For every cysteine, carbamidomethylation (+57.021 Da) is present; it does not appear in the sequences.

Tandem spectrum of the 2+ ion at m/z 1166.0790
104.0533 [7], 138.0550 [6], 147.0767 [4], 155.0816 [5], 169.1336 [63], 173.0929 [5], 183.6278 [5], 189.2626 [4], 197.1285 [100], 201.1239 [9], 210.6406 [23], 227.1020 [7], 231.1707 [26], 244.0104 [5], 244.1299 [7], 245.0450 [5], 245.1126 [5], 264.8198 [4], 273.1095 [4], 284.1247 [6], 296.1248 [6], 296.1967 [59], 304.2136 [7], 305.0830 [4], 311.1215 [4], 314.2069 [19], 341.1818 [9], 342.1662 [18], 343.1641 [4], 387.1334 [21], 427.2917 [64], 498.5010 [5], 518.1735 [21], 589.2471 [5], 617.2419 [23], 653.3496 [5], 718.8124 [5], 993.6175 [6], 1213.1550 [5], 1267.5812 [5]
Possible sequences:
1. SILIDESTQATEPECMVPVVL (0.60)
Measured neutral mass: 2330.143 Da
Ion assignments:
* 104.05 = imm(M)
* 201.12 = b2
* 231.17 = y2
* 296.20 = b3-H2O
* 314.21 = b3
* 387.13 = internal PEC
* 427.29 = b4
* 518.17 = internal PECM
* 617.24 = internal PECMV
* 653.35 = b6-H2O

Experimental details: Derived from Homo sapiens. Conditions of this sample: material: brain microvessels; extract: tryptic peptides (FASP). Digestion protease: trypsin. Spectra were acquired by HCD fragmentation; the instrument was Q Exactive HF.